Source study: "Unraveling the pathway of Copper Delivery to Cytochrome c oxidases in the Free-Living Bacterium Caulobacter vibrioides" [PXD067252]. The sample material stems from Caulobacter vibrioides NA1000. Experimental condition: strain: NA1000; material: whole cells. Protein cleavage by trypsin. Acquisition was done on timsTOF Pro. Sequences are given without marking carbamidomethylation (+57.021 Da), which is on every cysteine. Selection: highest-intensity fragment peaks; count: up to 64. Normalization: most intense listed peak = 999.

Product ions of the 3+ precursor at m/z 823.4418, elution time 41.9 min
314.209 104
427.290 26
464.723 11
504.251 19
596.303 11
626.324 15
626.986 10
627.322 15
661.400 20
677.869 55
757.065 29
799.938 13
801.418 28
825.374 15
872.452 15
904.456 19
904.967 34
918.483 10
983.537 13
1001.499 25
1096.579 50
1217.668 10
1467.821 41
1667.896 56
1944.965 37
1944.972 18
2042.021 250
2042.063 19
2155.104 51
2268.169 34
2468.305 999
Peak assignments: 504.251 y4 | 801.418 y7 | 872.452 y8 | 1001.499 y9 | 626.324 y11++ | 904.456 y17++ | 1944.965 y18 | 2042.021 y19 | 2155.104 y20 | 2268.169 y21 | 314.209 b3 | 427.290 b4 | 661.400 b6 | 1217.668 b12 | 677.869 b13++ | 1467.821 b14 | 1667.896 b16 | 1096.579 y10-H2O | 2468.305 precursor
Likeliest peptide: SILLPHPSAGMLHIEAPLSPEMK (prob. 99%)
Modified residues: none; Formula: C111H182N28O31S2; Mass error: +2.8 ppm; Order not fixed by the main ion series: S1-I2, P7-L12, P17-S19, P20-K23